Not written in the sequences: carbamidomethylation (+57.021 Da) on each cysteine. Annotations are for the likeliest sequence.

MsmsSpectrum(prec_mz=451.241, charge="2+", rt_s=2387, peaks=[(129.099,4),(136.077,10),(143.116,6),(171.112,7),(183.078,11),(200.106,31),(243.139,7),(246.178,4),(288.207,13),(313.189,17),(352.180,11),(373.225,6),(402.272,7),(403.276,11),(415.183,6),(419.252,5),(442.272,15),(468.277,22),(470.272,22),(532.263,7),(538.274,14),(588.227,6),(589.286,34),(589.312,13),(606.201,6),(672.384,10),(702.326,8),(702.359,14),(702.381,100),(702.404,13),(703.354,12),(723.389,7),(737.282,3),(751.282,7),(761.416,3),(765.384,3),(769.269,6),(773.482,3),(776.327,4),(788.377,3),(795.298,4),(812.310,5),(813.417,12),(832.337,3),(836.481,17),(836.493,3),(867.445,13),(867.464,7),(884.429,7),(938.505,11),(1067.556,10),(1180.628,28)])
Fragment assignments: y6 = 702.38; y5 = 589.29; b2 = 200.11; b3 = 313.19; y2 = 288.21; y7-NH3 = 813.42; b2-NH3 = 183.08; y4 = 532.26; internal LGED = 415.18
Match: AQLGEDLR, probable, 95%
Share of listed intensity explained: 38%
Bonds covered: 4 of 7
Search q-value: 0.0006
From protein: Protein TFG (D915_011055, A0A4E0R8G7)
Measured neutral mass: 900.467 Da
Order taken from the database: A1-Q2, E5-D6, L7-R8

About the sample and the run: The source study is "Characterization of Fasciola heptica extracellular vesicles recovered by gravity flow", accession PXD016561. The analysed material came from Fasciola hepatica. Proteolysis was carried out with trypsin.